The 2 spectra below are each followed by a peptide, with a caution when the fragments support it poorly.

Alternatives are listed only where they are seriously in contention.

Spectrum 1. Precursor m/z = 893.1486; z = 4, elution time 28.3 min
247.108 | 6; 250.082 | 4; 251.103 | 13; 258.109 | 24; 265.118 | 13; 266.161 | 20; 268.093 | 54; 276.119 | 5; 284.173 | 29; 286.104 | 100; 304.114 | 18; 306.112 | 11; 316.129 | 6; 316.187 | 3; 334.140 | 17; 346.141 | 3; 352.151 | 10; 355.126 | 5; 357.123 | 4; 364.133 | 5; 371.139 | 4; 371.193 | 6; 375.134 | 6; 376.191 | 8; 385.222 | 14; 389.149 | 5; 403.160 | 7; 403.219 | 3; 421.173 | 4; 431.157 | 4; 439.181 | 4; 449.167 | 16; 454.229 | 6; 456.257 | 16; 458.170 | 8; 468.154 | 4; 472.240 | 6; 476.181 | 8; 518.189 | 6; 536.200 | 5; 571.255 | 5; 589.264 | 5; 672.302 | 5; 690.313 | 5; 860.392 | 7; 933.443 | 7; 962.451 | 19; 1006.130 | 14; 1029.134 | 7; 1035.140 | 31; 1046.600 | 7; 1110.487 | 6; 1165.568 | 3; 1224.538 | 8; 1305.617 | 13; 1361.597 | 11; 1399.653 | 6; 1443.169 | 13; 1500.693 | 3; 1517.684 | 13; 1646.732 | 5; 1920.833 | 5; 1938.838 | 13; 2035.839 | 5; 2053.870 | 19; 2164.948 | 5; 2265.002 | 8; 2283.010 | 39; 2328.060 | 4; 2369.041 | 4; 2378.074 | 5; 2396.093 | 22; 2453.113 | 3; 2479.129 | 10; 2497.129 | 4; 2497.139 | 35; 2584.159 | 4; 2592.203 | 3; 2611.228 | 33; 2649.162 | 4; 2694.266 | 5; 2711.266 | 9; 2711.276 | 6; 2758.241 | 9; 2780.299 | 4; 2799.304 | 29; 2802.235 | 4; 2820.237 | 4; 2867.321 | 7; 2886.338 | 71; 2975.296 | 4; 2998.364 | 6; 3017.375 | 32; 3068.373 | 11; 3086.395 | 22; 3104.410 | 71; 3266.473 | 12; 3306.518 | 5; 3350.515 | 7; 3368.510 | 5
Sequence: DSTYSMSSTLTLTKDEYERHNSYTC(+71.04)EATHK (leaning, 70%)
Peak labels:
247.108 internal-TY-18
251.103 internal-YS
265.118 internal-TY
266.161 y2-18
276.119 a3
284.173 y2
286.104 b3-18
304.114 b3
306.112 internal-SMS
316.187 internal-TLT
334.140 internal-STY-18
352.151 internal-STY
357.123 internal-C(+71.04)EA-18
375.134 internal-C(+71.04)EA
385.222 y3
403.219 internal-STLT
439.181 internal-STYS
449.167 b4-18
456.257 y4
476.181 internal-TC(+71.04)EA
536.200 b5-18
860.392 y7
933.443 y23^3+
962.451 y24^3+
1006.130 y25^3+
1035.140 y26^3+
1110.487 y9
1224.538 y10
1305.617 y21^2+
1361.597 y11
1399.653 y23^2+
1443.169 y24^2+
1517.684 y12
1646.732 y13
1920.833 y15-18
1938.838 y15
2053.870 y16
2164.948 y17-17
2265.002 y18-18
2283.010 y18
2328.060 b20-18
2378.074 y19-18
2396.093 y19
2479.129 y20-18
2497.139 y20
2592.203 y21-18
2694.266 y22-17
2711.276 y22
2780.299 y23-18
2867.321 y24-18
2998.364 y25-18
3086.395 y26-17
3266.473 y27
3350.515 y28-17

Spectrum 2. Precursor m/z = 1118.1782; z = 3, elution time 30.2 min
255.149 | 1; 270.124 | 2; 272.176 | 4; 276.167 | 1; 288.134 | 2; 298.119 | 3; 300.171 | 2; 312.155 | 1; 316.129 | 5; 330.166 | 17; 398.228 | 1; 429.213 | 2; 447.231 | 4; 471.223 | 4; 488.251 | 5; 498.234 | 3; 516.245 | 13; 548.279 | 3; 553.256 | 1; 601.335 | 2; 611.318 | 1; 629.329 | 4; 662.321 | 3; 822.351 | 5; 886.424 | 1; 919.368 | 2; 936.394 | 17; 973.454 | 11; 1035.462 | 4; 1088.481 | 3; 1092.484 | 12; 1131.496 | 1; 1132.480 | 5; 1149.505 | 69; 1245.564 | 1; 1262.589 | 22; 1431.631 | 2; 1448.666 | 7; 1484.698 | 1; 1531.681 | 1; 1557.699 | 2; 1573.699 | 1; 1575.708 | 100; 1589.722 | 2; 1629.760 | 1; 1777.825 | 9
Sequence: ATLTADTSSSTAYM(+15.99)QLSSLTSEDSAVYFC(+57.02)AR as its M+2 isotope (tentative, 60%)
Peak labels:
553.256 y4
886.424 y7
973.454 y8
1088.481 y9
1149.505 y20-17^2+
1589.722 y29^2+

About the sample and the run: Enzymatic digestion was performed using trypsin. Instrument for these spectra: Q Exactive.